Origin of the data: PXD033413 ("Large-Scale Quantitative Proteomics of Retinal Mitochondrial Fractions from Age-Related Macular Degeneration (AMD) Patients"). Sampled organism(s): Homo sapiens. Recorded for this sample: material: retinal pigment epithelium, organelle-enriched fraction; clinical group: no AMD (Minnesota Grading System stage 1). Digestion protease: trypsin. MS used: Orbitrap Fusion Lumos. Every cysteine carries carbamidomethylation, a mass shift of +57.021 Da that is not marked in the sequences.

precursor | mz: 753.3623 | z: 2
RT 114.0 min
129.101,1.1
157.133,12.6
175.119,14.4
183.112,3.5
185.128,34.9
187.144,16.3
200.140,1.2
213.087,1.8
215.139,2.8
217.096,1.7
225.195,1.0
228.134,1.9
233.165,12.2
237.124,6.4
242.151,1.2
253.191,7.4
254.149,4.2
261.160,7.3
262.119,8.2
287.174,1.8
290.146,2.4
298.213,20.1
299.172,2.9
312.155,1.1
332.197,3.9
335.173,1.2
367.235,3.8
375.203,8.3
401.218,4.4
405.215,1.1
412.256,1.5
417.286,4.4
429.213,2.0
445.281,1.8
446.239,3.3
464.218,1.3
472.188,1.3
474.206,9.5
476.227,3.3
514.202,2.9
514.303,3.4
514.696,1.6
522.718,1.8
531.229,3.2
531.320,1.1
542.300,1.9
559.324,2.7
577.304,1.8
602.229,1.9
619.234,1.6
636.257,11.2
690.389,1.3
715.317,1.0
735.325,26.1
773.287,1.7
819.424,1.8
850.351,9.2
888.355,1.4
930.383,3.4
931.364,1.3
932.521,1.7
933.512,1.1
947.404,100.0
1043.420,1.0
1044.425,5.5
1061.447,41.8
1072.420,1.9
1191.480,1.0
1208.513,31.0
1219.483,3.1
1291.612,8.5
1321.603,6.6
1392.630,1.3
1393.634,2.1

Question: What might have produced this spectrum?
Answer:
1. LALFNPDVCWDR (prob. 99%)

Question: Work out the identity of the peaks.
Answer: y7 (947.404); y8 (1061.447); b2 (185.128); y9 (1208.513); y5 (735.325); b3 (298.213); y1 (175.119); a2 (157.133); int(LF-CO) (233.165); y4 (636.257); y7 2+ (474.206); y6 (850.351); int(LFN) (375.203); int(FN) (262.119); int(LF) (261.160); y10 (1321.603); y8-NH3 (1044.425); a4 (417.286); int(ALF) (332.197); y7-NH3 (930.383); int(ALFN) (446.239); y3 (476.227); y8 2+ (531.229); b5 (559.324); y2 (290.146); y11 iso1 (1393.634); b5-NH3 (542.300); y8-NH3 2+ (522.718); int(PD) (213.087); b4 (445.281); int(PDVCWD) (773.287); y4-NH3 (619.234); int(PDVC) (472.188); y11 (1392.630); int(PDV) (312.155); y9-NH3 (1191.480)

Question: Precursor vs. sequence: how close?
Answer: Referenced to the computed m/z of 753.3639, the error is -2.1 ppm.

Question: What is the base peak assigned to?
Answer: m/z 947.404: y7, the last 7 residues (PDVCWDR), charge 1+.

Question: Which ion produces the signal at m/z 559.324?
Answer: The ion b5 accounts for m/z 559.324: the first 5 residues (LALFN), charge 1+.